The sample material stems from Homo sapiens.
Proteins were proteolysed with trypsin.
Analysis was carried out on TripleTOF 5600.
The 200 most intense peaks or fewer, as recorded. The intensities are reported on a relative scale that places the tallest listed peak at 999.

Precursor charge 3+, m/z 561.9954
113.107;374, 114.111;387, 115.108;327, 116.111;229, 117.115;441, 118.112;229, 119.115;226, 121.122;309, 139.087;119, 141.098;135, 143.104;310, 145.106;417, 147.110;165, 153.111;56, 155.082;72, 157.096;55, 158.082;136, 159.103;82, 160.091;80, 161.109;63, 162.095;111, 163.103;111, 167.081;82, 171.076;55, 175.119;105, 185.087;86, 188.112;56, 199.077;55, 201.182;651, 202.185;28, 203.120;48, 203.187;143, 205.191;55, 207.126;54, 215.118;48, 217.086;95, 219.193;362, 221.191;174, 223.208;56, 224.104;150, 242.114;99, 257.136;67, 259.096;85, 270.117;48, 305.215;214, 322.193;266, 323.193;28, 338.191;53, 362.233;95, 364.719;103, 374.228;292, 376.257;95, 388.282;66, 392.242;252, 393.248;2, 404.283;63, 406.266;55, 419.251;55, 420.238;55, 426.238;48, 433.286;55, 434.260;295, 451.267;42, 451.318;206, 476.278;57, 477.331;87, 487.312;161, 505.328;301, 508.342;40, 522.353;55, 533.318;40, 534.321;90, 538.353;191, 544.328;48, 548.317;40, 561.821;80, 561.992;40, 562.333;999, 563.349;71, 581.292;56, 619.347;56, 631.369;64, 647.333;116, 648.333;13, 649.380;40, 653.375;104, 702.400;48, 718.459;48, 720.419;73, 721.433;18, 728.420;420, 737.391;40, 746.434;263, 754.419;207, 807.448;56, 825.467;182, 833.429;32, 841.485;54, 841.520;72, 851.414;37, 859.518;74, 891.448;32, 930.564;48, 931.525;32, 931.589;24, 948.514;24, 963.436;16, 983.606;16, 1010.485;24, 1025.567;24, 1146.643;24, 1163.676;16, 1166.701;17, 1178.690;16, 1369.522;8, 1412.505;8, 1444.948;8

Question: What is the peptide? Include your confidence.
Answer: (+304.21)-SLGPSLATDK(+304.21)S (confidence 0.99)

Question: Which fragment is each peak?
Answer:
  538.353 y2
  653.375 y3
  754.419 y4
  825.467 y5
  1025.567 y7
  392.242 b1
  505.328 b2
  746.434 b5
  859.518 b6
  930.564 b7
  1146.643 b9
  737.391 y4-NH3
  807.448 y5-H2O
  487.312 b2-H2O
  544.328 b3-H2O
  728.420 b5-H2O
  841.520 b6-H2O
  477.331 a2
  561.992 parent^3+
  224.104 internal GPS-H2O
  242.114 internal GPS
  631.369 internal TDK(+304.21)-H2O
  649.380 internal TDK(+304.21)
  720.419 internal ATDK(+304.21)
  305.215 whole tag
  113.107 reporter
  114.111 reporter
  115.108 reporter
  116.111 reporter
  117.115 reporter
  118.112 reporter
  119.115 reporter
  121.122 reporter
  393.248 b1 isotope